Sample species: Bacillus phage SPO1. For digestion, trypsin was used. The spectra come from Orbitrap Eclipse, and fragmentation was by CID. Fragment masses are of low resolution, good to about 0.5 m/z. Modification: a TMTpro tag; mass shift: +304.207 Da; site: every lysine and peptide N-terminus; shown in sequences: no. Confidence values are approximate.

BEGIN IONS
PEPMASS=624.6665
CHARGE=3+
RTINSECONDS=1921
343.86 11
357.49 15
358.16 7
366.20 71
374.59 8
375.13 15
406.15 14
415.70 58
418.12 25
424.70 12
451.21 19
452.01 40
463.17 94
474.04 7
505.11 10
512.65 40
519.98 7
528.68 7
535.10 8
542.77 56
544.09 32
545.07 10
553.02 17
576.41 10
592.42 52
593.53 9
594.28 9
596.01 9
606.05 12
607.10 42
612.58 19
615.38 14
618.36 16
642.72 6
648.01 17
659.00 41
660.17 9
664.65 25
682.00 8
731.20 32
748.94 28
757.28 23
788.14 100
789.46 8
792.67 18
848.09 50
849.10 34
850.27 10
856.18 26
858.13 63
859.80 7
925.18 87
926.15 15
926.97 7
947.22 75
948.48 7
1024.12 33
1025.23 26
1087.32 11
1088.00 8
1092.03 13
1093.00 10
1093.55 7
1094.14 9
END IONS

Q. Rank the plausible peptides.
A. {"TNQTVVHEDNAAIR": "99%"}

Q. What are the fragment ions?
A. y10^3 or b4^2 375.13, b1 406.15, y8^2 463.17, b6^2 474.04, y9^2 512.65, b2 519.98, b7^2 542.77, y5 544.09, y5 13C 545.07, b8^2 607.10, y11^2 612.58, precursor-18^3 618.36, b3 648.01, y6 659.00, y6 13C 660.17, b9^2 664.65, b11^2 757.28, y7 788.14, b12^2 792.67, b5 848.09, y8 925.18, y8 13C 926.15, b6 947.22, y9 1024.12, y9 13C 1025.23

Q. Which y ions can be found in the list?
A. y5, y6, y7, y8, y9 and y11.

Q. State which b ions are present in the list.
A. b1, b2, b3, b5, b6, b7, b8, b9, b11 and b12.

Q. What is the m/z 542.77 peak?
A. The ion b7^2 gives the peak at m/z 542.77; it corresponds to the first 7 residues (TNQTVVH), charge 2+.